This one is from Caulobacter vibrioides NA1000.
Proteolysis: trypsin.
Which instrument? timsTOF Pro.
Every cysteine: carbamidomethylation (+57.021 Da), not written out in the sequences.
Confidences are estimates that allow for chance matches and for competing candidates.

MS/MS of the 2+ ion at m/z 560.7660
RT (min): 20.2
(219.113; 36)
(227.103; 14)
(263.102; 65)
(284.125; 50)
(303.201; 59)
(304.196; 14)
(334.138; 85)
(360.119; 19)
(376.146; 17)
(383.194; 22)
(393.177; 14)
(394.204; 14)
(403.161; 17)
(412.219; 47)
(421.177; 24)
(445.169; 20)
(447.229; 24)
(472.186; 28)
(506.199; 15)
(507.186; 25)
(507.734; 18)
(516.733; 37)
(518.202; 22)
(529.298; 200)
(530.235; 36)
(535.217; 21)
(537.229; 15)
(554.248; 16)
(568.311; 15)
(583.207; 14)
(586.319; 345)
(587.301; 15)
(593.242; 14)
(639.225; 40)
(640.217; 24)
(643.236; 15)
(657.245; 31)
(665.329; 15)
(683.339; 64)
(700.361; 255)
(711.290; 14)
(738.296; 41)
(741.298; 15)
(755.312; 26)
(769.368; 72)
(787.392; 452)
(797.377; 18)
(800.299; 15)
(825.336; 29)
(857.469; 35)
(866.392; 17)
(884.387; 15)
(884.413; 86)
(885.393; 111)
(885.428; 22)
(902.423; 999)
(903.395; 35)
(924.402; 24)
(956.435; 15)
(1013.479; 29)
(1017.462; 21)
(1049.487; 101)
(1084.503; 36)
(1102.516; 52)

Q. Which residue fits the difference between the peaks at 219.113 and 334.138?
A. With a residue mass of 115.027, aspartate (D) matches the gap of 115.025.

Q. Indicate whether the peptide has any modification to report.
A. No, none.

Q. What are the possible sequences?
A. AFDSNGPEGVK
Posterior probability: 99%

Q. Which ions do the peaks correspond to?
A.
y(3): 303.201
y(5): 529.298
y(6): 586.319
y(7): 700.361
y(8): 787.392
y(8)++: 394.204
y(9): 902.423
y(10): 1049.487
b(2): 219.113
b(3): 334.138
b(4): 421.177
b(5): 535.217
y(6)-H2O: 568.311
y(7)-NH3: 683.339
y(9)-H2O: 884.413
y(9)-NH3: 885.393
y(10)-NH3++: 516.733
b(4)-H2O: 403.161
a(4): 393.177
int. PE: 227.103
int. FD: 263.102
int. GPE: 284.125
int. PEGV: 383.194

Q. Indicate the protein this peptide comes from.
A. DUF4167 domain-containing protein (CCNA_00920, A0A0H3C6N5), residues 31 to 41.

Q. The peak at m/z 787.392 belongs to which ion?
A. That's y(8) at m/z 787.392, in other words the last 8 residues (SNGPEGVK), charge 1+.

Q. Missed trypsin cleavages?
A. No missed cleavages.

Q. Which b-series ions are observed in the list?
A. b2, b3, b4 and b5.